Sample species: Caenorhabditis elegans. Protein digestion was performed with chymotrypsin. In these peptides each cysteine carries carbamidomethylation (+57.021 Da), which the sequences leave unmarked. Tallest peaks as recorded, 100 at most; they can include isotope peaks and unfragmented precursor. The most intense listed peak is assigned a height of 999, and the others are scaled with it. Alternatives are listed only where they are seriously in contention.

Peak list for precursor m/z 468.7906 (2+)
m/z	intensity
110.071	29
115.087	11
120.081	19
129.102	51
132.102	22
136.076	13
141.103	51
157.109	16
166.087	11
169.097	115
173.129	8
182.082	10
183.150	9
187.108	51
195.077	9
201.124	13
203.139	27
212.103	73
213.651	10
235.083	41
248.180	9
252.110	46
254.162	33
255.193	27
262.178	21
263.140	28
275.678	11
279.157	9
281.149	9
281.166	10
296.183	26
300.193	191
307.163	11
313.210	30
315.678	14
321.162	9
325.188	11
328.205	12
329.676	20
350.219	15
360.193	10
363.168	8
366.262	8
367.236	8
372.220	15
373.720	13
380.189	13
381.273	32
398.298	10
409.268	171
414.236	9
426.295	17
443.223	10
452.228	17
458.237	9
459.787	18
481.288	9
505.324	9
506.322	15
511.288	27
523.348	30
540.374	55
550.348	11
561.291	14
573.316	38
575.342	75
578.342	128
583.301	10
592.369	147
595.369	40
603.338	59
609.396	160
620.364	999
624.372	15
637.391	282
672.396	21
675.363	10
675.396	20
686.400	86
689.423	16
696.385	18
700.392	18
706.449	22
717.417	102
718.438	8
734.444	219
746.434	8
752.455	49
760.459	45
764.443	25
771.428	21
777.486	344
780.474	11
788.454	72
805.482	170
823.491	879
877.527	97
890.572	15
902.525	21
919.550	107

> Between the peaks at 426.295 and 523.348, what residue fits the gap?
The gap comes to 97.053. The residue that fits is proline (P), residue mass 97.053.

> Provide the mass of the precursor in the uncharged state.
935.567 Da, the result of (m/z minus 1.00728) times 2.

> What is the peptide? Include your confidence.
RRLPNPAL
Estimated confidence: firm

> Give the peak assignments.
132.102 [y1]; 141.103 [int(PA-CO)]; 169.097 [int(PA)]; 203.139 [y2]; 212.103 [int(PN)]; 262.178 [b4++]; 296.183 [b2-NH3]; 300.193 [y3]; 313.210 [b2]; 325.188 [int(LPN)]; 398.298 [a3]; 409.268 [b3-NH3]; 414.236 [y4]; 426.295 [b3]; 459.787 [prec-H2O++]; 481.288 [int(RLPN)]; 506.322 [b4-NH3]; 511.288 [y5]; 523.348 [b4]; 609.396 [a5]; 620.364 [b5-NH3]; 624.372 [y6]; 637.391 [b5]; 706.449 [a6]; 717.417 [b6-NH3]; 734.444 [b6]; 777.486 [a7]; 780.474 [y7]; 788.454 [b7-NH3]; 805.482 [b7]

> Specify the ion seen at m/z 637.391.
The ion b5 accounts for m/z 637.391: the first 5 residues (RRLPN), charge 1+.

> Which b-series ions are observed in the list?
b2, b3, b4, b5, b6 and b7.